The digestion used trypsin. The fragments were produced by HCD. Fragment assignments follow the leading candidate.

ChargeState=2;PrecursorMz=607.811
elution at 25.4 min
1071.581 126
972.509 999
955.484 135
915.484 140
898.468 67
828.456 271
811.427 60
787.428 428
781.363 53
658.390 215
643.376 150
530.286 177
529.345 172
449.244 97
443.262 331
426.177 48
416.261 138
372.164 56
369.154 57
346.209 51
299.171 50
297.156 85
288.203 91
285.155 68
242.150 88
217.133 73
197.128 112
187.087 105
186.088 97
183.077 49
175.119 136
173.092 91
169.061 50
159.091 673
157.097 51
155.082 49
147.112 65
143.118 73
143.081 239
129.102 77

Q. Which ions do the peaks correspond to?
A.
| m/z | ion |
|---|---|
| 147.112 | y1 +K |
| 346.209 | y3 +AQ |
| 443.262 | y4 +P |
| 530.286 | y5 +S |
| 643.376 | y6 +L |
| 828.456 | y8 +GQ |
| 129.102 | y1-18 |
| 811.427 | y8-17 |
| 183.077 | b2-18 |
| 369.154 | b3-18 |
| 426.177 | b4-18 |
| 173.092 | a2 |
| 297.156 | internal PAQ |
| 299.171 | internal GQL |
| 372.164 | internal WGQ |
| 159.091 | imm. W |

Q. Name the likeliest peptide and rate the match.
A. EAWGQLSPAQK
ID confidence: very high
Competing matches: n/a

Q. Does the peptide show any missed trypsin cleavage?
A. No site was missed.